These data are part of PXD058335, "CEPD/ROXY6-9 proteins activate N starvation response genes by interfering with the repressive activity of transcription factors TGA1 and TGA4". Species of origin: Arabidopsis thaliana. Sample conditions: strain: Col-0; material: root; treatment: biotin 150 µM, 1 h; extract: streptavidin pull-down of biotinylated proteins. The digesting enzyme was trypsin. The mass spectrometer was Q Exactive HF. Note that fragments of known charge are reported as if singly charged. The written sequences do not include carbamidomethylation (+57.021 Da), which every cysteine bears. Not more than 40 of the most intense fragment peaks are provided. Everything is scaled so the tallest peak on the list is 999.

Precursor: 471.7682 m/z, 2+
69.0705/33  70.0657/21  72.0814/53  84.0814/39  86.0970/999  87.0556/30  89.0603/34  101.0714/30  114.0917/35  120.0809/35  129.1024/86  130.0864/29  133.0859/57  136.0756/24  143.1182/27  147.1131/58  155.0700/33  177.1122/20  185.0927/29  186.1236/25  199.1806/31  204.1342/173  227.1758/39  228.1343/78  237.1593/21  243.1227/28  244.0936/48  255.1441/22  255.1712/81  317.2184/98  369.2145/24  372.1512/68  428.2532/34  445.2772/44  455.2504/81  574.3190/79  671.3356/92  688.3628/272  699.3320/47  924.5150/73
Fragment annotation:
84.0814,K-17 immonium
86.0970,L/I immonium
87.0556,N immonium
101.0714,Q immonium
114.0917,a1
129.1024,y1-18
130.0864,y1-17
147.1131,y1
186.1236,y2-18
204.1342,y2
227.1758,a2
228.1343,IN internal
237.1593,b2-18
244.0936,NE internal
255.1712,b2
317.2184,y3
369.2145,b3
372.1512,NEQ internal
428.2532,y4-17
445.2772,y4
574.3190,y5
671.3356,y6-17
688.3628,y6
Suggested sequence: [Formyl]-IINEQLGK, probability 0.85
Molecular formula: C41H71N11O14; Theoretical neutral mass: 941.5182 Da; Precursor error: +3.9 ppm; Matched intensity: 79%; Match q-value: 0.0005; Observed mass: 941.522 Da